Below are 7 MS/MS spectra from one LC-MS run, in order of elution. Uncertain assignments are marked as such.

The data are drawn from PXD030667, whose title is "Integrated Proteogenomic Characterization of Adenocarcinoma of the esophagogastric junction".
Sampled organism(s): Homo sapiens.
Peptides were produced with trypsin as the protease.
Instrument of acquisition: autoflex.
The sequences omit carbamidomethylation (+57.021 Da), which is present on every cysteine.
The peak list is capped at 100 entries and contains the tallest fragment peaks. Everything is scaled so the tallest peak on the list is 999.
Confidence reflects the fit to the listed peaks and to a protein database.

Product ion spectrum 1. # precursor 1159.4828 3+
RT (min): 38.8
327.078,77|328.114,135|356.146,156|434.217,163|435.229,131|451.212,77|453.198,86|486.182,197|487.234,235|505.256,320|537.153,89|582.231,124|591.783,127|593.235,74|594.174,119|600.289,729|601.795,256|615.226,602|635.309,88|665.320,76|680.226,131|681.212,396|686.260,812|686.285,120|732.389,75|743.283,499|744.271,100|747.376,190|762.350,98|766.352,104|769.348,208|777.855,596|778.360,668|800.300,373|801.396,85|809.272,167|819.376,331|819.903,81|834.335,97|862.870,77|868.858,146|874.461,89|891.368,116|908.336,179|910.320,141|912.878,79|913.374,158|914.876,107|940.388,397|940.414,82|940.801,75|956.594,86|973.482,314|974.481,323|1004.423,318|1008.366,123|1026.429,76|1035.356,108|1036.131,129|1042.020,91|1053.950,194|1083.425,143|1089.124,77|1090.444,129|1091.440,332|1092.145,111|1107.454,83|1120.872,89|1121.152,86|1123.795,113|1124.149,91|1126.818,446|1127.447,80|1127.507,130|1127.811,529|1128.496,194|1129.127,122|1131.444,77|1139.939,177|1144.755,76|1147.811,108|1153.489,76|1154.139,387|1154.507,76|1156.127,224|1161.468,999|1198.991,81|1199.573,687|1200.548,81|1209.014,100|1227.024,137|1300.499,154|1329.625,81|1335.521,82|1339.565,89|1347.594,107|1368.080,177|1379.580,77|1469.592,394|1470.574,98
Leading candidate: ASDPDEAGGPEGSEAVQSGT[+79.9663]PEEPEPELEAEASK, probability 80%; else ASDPDEAGGPEGSEAVQS[+79.9663]GTPEEPEPELEAEASK, probability 10%
Same sequence; the site is what is uncertain.
Annotated peaks (best match): 328.114 DPD internal | 356.146 PEE internal | 434.217 y4 | 453.198 PEEP internal | 486.182 b5 | 487.234 y9++ | 505.256 y5 | 537.153 T[+79.9663]PEE internal | 591.783 y11-NH3++ | 600.289 y11++ | 615.226 b6 | 686.260 b7 | 743.283 b8 | 747.376 y7 | 769.348 y14-NH3++ | 777.855 y14++ | 778.360 y14++ isotope | 800.300 b9 | 819.376 y15-H3PO4++ | 940.388 y17++ | 973.482 y9 | 974.481 y9 isotope | 1004.423 y18++ | 1008.366 b11-H2O | 1053.950 y19++ | 1083.425 b12 | 1126.818 prec-H3PO4+++ | 1153.489 prec-H2O+++ | 1199.573 y11 | 1469.592 b16

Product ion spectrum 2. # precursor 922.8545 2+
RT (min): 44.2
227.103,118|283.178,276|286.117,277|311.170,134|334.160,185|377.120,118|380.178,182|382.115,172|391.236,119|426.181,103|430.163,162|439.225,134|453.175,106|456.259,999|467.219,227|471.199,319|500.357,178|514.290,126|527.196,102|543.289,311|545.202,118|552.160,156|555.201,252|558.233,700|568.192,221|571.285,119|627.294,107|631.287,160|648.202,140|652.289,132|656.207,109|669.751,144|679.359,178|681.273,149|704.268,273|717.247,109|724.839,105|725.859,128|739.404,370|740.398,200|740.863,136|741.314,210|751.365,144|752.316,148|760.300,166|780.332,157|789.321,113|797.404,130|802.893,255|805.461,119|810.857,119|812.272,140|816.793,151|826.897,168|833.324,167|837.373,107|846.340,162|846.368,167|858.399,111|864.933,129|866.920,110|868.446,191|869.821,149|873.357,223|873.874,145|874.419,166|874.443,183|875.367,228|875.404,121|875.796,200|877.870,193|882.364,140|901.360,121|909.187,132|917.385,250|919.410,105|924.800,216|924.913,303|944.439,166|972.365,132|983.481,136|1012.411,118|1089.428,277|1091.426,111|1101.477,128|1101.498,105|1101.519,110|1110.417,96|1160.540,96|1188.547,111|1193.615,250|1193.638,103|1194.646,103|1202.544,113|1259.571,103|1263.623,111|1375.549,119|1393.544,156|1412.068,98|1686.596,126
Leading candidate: S[+79.9663]CSLDLGDAGCYGYAR, probability 80%; else SCS[+79.9663]LDLGDAGCYGYAR, probability 10%
Same sequence; the site is what is uncertain.
Annotated peaks (best match): 430.163 b4-H3PO4 | 545.202 b5-H3PO4 | 789.321 y6 | 846.368 y7 | 873.874 prec-H3PO4++ | 901.360 b9-H3PO4 | 917.385 y8 | 1089.428 y10 | 1202.544 y11

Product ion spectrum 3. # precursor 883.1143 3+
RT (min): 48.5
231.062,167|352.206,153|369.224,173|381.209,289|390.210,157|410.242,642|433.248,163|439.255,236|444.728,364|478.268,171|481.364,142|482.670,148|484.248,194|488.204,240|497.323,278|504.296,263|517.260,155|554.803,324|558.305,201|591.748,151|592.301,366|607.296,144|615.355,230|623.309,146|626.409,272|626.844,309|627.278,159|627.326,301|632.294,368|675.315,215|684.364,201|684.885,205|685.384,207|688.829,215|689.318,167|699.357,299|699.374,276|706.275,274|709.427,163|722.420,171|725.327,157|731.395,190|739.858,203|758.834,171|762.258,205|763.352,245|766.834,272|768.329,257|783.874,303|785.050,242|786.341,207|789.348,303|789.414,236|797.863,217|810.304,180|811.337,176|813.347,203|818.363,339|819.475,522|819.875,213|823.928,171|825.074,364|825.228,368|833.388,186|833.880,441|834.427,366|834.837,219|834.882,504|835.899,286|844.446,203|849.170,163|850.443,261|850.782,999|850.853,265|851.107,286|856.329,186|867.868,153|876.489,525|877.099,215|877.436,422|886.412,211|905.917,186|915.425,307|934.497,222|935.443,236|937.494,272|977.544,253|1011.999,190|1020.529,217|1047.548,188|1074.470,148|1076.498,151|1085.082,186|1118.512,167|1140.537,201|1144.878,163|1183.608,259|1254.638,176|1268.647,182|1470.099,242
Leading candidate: S[+79.9663]PLTPEKEVGYLEFTGPPQKPPR, probability 90%; else SPLT[+79.9663]PEKEVGYLEFTGPPQKPPR, probability 10%
Same sequence; the site is what is uncertain.
Annotated peaks (best match): 369.224 y3 | 381.209 b4-H3PO4 | 410.242 y7++ | 478.268 b5-H3PO4 | 497.323 y4 | 592.301 b11-H3PO4++ | 627.326 y11++ | 632.294 b11-H2O++ | 688.829 b12-H2O++ | 689.318 b12-NH3++ | 722.420 y6 | 819.475 y7 | 833.388 b7 | 835.899 b14++ | 850.443 prec-H3PO4+++ | 876.489 y8 | 877.099 prec-H2O+++ | 877.436 prec-NH3+++ | 886.412 b15++ | 905.917 b16-H2O++ | 977.544 y9 | 1020.529 b10-H3PO4 | 1085.082 y19++ | 1118.512 b10 | 1183.608 b11-H3PO4

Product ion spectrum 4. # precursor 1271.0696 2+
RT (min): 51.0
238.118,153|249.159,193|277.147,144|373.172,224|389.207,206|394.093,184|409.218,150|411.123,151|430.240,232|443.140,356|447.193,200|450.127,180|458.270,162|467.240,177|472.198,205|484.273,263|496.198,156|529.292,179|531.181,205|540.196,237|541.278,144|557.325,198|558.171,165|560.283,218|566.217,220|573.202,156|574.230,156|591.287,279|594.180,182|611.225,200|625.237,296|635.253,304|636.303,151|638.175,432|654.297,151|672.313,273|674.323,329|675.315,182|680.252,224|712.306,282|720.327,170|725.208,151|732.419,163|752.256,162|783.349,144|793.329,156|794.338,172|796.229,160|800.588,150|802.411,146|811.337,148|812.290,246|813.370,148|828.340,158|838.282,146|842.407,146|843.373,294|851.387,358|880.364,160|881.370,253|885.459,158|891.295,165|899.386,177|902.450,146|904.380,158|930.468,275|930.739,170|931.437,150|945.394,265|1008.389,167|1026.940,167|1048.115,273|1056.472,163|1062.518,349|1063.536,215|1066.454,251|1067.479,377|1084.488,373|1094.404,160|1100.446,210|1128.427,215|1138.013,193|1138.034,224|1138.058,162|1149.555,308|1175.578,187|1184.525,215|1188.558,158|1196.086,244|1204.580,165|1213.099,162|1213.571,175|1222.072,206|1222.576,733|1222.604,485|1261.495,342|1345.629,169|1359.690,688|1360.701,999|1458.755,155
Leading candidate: APS[+79.9663]EEDSLSSVPISPYKDEPWK, probability 90%
Annotated peaks: 238.118 b3-H3PO4 | 373.172 KDE internal | 430.240 y3 | 496.198 b5-H3PO4 | 541.278 y4-H2O | 594.180 b5 | 611.225 b6-H3PO4 | 674.323 y5 | 796.229 b7 | 802.411 y6 | 811.337 b8-H3PO4 | 1056.472 b19++ | 1062.518 y8 | 1084.488 b11-H3PO4 | 1138.034 y20-H3PO4++ | 1149.555 y9 | 1222.072 prec-H3PO4++ | 1261.495 b12-H2O | 1359.690 y11 | 1360.701 y11 isotope | 1458.755 y12

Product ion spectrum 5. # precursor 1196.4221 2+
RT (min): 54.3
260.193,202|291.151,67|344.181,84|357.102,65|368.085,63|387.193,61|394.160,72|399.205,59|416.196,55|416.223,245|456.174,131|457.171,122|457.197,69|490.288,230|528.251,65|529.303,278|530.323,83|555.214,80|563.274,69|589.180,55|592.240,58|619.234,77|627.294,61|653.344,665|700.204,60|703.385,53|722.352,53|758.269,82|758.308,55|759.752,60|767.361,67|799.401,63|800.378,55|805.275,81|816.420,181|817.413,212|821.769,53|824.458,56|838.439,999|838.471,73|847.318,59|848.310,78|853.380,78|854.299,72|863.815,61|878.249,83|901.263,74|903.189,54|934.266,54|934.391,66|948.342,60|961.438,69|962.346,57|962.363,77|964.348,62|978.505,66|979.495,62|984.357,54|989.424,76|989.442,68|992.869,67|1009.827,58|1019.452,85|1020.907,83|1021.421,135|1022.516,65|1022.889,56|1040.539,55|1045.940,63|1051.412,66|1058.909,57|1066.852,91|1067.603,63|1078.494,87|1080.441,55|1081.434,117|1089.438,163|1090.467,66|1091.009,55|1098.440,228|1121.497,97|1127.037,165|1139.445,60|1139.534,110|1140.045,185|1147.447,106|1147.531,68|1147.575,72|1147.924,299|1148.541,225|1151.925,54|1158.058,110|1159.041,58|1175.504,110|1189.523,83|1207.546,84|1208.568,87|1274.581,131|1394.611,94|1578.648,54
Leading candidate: VGDS[+79.9663]DYS[+79.9663]DGEEDFYYTEIK, probability 90%
Annotated peaks: 260.193 y2 | 456.174 b5-H3PO4 | 490.288 y4 | 619.234 b6-H3PO4 | 653.344 y5 | 799.401 y6-NH3 | 816.420 y6 | 901.263 b8-H3PO4 | 1078.494 y8 | 1147.447 prec-H3PO4++ | 1189.523 y9-H2O | 1207.546 y9

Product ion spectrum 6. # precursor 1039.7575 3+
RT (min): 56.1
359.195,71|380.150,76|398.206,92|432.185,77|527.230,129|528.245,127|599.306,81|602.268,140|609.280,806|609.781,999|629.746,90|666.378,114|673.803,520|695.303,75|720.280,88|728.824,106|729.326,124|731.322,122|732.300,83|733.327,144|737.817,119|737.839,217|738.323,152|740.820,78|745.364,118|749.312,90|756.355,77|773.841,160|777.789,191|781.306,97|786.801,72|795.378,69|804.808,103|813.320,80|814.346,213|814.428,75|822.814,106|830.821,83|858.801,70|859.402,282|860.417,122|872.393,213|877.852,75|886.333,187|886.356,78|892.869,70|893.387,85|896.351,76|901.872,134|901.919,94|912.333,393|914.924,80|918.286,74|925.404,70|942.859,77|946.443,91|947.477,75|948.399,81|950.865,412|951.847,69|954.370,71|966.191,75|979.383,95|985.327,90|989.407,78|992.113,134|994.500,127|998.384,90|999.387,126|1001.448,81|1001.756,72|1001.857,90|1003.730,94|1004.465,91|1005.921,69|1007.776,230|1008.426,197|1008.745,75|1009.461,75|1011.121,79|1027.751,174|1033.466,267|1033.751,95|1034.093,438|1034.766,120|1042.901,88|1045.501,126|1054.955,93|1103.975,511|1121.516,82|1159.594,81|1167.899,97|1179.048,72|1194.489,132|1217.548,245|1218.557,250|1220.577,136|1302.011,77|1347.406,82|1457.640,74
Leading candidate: AIGSGESET[+79.9663]PPST[+79.9663]PTAQEPSSSGGFEFFR, probability 40%; else AIGSGESET[+79.9663]PPS[+79.9663]TPTAQEPSSSGGFEFFR, probability 25%; else AIGSGES[+79.9663]ETPPST[+79.9663]PTAQEPSSSGGFEFFR, probability 10%; else AIGSGES[+79.9663]ETPPS[+79.9663]TPTAQEPSSSGGFEFFR, probability 5%; else none of these, probability 20%
Same sequence; the site is what is uncertain.
Annotated peaks (best match): 602.268 b7 | 609.280 y11++ | 609.781 y11++ isotope | 673.803 y12++ | 728.824 y13-H2O++ | 729.326 y13-NH3++ | 731.322 b8 | 737.839 y13++ | 745.364 y5 | 814.346 b9-H3PO4 | 859.402 y7 | 872.393 y16++ | 912.333 b9 | 946.443 y8 | 1033.466 y9 | 1033.751 prec-H2O+++ | 1034.093 prec-NH3+++ | 1054.955 y19++ | 1217.548 y11 | 1218.557 y11 isotope | 1302.011 y23++ | 1457.640 y13-NH3

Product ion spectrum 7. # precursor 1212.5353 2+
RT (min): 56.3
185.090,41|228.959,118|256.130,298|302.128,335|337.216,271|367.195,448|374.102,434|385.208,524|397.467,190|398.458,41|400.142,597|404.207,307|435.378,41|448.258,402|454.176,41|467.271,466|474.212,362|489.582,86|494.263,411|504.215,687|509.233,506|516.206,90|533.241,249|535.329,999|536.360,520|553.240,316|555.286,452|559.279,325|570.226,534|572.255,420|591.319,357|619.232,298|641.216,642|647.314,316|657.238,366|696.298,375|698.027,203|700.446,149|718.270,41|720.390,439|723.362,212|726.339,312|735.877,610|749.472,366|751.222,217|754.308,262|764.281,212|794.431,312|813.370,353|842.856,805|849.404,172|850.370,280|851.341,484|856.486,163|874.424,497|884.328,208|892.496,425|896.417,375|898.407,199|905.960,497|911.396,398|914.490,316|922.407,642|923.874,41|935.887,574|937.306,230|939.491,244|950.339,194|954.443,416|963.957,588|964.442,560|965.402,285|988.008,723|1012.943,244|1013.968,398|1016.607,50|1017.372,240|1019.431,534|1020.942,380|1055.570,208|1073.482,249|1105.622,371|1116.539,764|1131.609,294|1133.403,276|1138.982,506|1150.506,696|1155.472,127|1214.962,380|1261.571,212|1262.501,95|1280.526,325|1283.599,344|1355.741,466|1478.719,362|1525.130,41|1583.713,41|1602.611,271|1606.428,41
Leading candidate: ET[+79.9663]AVPGPLGIEDISPNLS[+79.9663]PDDK, probability 55%; else ETAVPGPLGIEDIS[+79.9663]PNLS[+79.9663]PDDK, probability 20%; else TEAPTWET[+79.9663]HGNLMTERQVSR as its M+1 isotope, probability 10%; else none of these, probability 15%
Annotated peaks (best match): 474.212 y4 | 641.216 y5 | 696.298 y12-H2O++ | 754.308 y6 | 954.443 y9-H3PO4 | 963.957 y18-NH3++ | 965.402 y8 | 1280.526 y11